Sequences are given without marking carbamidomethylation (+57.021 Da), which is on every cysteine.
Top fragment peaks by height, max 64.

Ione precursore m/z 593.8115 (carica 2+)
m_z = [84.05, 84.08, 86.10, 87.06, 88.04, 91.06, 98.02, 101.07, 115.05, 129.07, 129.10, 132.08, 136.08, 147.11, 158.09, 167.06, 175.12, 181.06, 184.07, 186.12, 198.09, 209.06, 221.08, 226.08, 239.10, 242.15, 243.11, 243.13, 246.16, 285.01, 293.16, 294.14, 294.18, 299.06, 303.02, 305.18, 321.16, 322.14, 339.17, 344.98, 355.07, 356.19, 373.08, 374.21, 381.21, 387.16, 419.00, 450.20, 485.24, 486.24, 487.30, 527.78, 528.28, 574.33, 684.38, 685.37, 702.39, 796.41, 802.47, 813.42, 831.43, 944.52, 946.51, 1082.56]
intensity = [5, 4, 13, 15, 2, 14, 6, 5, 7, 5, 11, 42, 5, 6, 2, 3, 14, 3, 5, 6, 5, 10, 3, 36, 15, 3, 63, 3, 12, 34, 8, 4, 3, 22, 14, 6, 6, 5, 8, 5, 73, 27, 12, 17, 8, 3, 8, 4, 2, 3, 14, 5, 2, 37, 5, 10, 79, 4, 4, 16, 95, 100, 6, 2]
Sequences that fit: {"NQLEQSIQAR": 0.99}
Formula: C48H83N17O18
Theoretical neutral mass: 1185.6102 Da
Matched intensity: 59%
Residues the ladder does not order: N1-Q2
Fragment assignments:
84.05,E-H2O immonium
86.10,L/I immonium
87.06,a1
101.07,Q immonium
158.09,y1-NH3
175.12,y1
226.08,b2-NH3
242.15,int QL
243.11,b2
243.13,int LE
246.16,y2
339.17,b3-NH3
356.19,b3
374.21,y3
485.24,b4
487.30,y4
527.78,y9-H2O++
528.28,y9-NH3++
574.33,y5
684.38,y6-H2O
685.37,y6-NH3
702.39,y6
831.43,y7
944.52,y8

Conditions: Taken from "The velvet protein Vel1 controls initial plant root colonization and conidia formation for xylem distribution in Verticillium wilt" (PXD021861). The specimen is from Verticillium dahliae JR2. Conditions of this sample: strain: JR2; material: mycelium; medium: potato dextrose medium; time: 72 h growth; extract: GFP-Trap affinity pull-down. Proteins were subjected to digestion with trypsin. Tandem mass spectra were obtained on Q Exactive HF. Multiply charged fragments may be listed at their singly charged m/z, since the data were charge-deconvoluted.